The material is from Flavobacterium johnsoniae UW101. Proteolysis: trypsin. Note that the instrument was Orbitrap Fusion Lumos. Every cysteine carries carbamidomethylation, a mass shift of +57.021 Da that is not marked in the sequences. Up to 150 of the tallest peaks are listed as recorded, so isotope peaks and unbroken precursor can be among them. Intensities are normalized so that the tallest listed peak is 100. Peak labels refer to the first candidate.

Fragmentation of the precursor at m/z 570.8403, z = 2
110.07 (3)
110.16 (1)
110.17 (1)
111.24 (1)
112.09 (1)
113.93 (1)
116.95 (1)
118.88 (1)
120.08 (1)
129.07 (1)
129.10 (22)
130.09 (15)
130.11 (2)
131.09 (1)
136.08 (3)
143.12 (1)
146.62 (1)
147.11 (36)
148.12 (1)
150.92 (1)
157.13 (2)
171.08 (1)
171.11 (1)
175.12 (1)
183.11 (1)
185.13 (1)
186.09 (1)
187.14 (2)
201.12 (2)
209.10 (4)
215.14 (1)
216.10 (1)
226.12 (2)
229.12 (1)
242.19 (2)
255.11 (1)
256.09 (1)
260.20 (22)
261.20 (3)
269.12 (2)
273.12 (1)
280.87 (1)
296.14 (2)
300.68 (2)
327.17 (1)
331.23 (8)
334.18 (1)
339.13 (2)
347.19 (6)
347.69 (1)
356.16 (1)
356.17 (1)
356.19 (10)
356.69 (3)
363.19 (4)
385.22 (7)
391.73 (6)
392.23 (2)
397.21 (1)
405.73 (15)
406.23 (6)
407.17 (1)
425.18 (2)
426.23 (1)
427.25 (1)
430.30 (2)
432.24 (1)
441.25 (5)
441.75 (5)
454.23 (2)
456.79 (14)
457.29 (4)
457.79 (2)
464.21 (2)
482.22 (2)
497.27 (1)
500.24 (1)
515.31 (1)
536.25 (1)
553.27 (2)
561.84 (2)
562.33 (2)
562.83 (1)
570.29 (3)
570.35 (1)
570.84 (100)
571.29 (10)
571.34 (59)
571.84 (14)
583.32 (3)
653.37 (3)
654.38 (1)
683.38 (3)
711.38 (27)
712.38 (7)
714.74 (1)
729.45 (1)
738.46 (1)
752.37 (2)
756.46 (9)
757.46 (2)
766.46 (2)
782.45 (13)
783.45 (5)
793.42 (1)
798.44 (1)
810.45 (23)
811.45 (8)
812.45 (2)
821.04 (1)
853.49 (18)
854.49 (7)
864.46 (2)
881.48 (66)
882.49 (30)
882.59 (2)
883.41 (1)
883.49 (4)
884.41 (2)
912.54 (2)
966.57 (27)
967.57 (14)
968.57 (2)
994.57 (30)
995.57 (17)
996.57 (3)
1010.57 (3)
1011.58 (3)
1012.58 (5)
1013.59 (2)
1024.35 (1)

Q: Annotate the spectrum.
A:
147.11 y1
260.20 y2
331.23 y3
430.30 y4
756.46 y7
456.79 y8^2+
229.12 b2
385.22 b3
583.32 b5
711.38 b6
356.19 b6^2+
810.45 b7
405.73 b7^2+
881.48 b8
441.25 b8^2+
994.57 b9
129.10 y1-H2O
130.09 y1-NH3
242.19 y2-H2O
1010.57 y9-NH3
347.19 b6-H2O^2+
793.42 b7-NH3
397.21 b7-NH3^2+
864.46 b8-NH3
432.24 b8-H2O^2+
201.12 a2
683.38 a6
782.45 a7
853.49 a8
966.57 a9
561.84 parent-H2O^2+
562.33 parent-NH3^2+
570.84 parent^2+
143.12 int. VA-CO
157.13 int. AL-CO
171.11 int. VA
185.13 int. AL
327.17 int. PTQ
426.23 int. PTQV
497.27 int. PTQVA
112.09 immonium R-NH3
130.11 y1-H2O isotope
131.09 y1-NH3 isotope
148.12 y1 isotope
261.20 y2 isotope
347.69 b6-H2O^2+ isotope
356.69 b6^2+ isotope
406.23 b7^2+ isotope
441.75 b8^2+ isotope
457.29 y8^2+ isotope
457.79 y8^2+ 2nd isotope
562.83 parent-NH3^2+ isotope
571.34 parent^2+ isotope
571.84 parent^2+ 2nd isotope
712.38 b6 isotope
757.46 y7 isotope
783.45 a7 isotope
811.45 b7 isotope
812.45 b7 2nd isotope
854.49 a8 isotope
882.49 b8 isotope
883.49 b8 2nd isotope
967.57 a9 isotope
968.57 a9 2nd isotope
995.57 b9 isotope
996.57 b9 2nd isotope

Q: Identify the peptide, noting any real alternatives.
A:
1. LDRPTQVALK: 0.99

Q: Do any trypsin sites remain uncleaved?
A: No.